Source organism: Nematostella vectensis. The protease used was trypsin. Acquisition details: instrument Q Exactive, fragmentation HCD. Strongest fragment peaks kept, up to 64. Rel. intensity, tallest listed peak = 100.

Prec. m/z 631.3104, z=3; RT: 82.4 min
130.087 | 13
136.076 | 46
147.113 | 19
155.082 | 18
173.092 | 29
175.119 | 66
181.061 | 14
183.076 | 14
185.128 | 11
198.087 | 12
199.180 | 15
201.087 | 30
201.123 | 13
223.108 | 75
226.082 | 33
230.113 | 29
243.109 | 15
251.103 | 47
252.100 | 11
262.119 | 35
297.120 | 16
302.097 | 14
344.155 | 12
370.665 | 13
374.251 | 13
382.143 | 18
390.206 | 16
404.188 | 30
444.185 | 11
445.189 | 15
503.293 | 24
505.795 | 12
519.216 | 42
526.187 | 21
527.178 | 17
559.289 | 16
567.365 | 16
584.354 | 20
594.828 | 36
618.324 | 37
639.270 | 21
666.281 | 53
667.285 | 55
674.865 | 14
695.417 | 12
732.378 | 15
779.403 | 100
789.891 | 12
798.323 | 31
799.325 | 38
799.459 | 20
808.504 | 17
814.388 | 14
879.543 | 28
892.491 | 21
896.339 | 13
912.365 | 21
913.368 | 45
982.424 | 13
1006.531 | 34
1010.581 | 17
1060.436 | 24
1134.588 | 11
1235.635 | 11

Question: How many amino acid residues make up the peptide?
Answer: 16 residues in total.

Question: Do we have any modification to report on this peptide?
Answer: The answer is no.

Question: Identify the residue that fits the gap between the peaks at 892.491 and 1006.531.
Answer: Gap 114.040: asparagine (N), residue mass 114.043.

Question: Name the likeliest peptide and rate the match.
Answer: QNADDITQNIFEEAKR
P(correct): 99%
Other contenders: -

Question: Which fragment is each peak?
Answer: 175.119: y1; 374.251: y3; 503.293: y4; 779.403: y6; 390.206: y6++; 892.491: y7; 1006.531: y8; 1134.588: y9; 1235.635: y10; 618.324: y10++; 674.865: y11++; 732.378: y12++; 789.891: y13++; 243.109: b2; 559.289: y9-NH3++; 226.082: b2-NH3; 297.120: b3-NH3; 526.187: b5-H2O; 527.178: b5-NH3; 639.270: b6-H2O; 982.424: b9-H2O; 302.097: internal-ADD; 344.155: internal-TQN

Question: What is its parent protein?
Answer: NSFL1 cofactor p47 (NEMVEDRAFT_v1g113586, A7SCW2), residues 139 to 154.

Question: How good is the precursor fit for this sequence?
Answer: Compared with the calculated m/z (631.3097), the error amounts to +1.2 ppm.

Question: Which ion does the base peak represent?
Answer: For m/z 779.403, the assignment is y6: the last 6 residues (FEEAKR), charge 1+.

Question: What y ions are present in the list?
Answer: y1, y3, y4, y6, y7, y8, y9, y10, y11, y12 and y13.